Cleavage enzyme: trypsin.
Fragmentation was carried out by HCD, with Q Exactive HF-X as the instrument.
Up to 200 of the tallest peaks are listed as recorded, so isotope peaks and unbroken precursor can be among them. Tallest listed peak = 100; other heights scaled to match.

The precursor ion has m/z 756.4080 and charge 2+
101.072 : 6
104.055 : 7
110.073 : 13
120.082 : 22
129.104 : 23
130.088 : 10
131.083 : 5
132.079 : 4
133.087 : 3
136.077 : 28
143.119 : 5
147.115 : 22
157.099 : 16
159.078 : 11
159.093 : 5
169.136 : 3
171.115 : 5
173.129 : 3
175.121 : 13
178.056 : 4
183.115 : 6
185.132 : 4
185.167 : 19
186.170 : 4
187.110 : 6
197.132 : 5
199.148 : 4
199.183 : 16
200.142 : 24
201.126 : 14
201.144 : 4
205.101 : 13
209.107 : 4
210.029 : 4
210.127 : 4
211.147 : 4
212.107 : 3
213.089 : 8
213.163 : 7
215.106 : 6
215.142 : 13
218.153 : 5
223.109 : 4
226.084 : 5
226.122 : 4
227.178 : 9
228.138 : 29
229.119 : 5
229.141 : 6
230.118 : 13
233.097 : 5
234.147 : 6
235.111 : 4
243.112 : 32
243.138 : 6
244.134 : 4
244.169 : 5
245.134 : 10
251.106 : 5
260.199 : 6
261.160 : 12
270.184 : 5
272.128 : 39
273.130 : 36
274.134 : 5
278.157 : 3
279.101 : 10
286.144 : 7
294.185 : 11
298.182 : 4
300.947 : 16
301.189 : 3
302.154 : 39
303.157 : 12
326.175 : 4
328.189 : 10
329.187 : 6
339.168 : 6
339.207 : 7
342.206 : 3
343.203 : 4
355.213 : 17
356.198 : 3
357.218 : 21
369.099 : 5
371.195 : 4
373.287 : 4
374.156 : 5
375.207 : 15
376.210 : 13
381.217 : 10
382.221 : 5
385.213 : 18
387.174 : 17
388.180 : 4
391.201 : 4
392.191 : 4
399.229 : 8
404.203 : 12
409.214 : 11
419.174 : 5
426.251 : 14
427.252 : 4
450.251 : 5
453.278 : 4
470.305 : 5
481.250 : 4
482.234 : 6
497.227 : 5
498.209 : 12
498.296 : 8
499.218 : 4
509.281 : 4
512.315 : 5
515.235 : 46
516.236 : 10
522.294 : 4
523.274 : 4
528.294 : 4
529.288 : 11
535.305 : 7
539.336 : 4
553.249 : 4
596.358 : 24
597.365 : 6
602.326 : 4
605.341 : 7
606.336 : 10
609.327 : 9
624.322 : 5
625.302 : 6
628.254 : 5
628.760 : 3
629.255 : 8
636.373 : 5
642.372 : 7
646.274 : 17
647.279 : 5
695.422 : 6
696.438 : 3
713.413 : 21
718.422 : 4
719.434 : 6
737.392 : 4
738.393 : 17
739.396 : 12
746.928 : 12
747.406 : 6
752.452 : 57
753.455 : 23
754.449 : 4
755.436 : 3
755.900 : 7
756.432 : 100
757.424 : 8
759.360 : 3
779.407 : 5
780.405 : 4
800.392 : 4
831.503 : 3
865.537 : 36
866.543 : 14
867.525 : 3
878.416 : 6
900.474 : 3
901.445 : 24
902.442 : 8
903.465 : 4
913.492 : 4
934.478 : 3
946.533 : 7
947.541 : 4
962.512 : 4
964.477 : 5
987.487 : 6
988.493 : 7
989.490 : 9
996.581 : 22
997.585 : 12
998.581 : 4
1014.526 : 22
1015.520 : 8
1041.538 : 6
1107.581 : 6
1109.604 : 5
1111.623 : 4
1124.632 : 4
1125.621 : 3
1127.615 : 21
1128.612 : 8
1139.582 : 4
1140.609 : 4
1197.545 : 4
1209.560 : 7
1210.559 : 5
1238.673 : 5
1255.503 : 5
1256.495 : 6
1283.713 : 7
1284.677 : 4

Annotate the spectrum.
147.115 y1+ +K | 294.185 y2+ +F | 409.214 y3+ +D | 522.294 y4+ +I | 609.327 y5+ +S | 901.445 y7+ +YE | 1014.526 y8+ +I | 1127.615 y9+ +I | 157.099 b2+ +VG | 272.128 b3+ +D | 385.213 b4+ +I | 498.296 b5+ +I | 130.088 y1-NH3+ | 391.201 y3-H2O+ | 1109.604 y9-H2O+ | 129.104 a2+ | 244.134 a3+ | 357.218 a4+ | 470.305 a5+ | 747.406 prec-H2O++ | 286.144 int. GDI | 342.206 int. DII | 399.229 int. GDII | 120.082 Imm-F | 136.077 Imm-Y | 902.442 y7+ M+1 | 1128.612 y9+ M+1

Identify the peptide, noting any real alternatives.
VGDIIIYESIDFK, 0.90

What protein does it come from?
Sucrose-6-phosphate hydrolase (KII88_00985, A0AB35FXG6, Leuconostoc gelidum), residues 168 to 180 (other genes whose proteins hold it: 1).

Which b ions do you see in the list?
b2, b3, b4 and b5.

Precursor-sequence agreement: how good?
Theoretical m/z = 756.4032, thus error = +6.3 ppm.